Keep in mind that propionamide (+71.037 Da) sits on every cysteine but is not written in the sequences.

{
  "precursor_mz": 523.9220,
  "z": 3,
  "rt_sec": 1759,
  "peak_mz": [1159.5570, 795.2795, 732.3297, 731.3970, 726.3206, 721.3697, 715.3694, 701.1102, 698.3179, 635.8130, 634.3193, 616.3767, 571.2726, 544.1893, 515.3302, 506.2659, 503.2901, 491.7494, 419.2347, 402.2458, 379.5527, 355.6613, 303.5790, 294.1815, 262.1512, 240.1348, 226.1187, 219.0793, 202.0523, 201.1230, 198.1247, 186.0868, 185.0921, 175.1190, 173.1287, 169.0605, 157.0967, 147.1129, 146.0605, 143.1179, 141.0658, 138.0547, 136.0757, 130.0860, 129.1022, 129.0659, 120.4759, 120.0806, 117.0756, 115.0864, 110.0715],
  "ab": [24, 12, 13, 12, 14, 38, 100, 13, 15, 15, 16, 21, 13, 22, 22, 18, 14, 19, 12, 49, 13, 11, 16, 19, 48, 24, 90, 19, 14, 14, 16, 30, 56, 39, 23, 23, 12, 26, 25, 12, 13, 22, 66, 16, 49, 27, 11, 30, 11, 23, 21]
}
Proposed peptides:
  GQPQPSDEDTLVQR 0.99
Calculated mass: 1568.7431 Da
Matched intensity: 18%
Bond coverage: 7 of 13
Precursor neutral mass: 1568.744 Da
Peak annotations: [(175.1190, "y1"), (402.2458, "y3"), (515.3302, "y4"), (616.3767, "y5"), (731.3970, "y6"), (1159.5570, "y10"), (186.0868, "b2"), (571.2726, "y10-H2O 2+"), (169.0605, "b2-NH3")]

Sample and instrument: The biological source of the sample is Bos taurus. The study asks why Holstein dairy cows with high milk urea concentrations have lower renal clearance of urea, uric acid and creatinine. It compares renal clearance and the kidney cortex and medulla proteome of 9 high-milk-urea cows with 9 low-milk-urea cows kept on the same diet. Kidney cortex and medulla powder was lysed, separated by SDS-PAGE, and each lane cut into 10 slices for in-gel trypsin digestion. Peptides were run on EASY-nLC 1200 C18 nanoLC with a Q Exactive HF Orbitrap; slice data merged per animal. Cleaved with trypsin. The mass spectrometer was Q Exactive HF.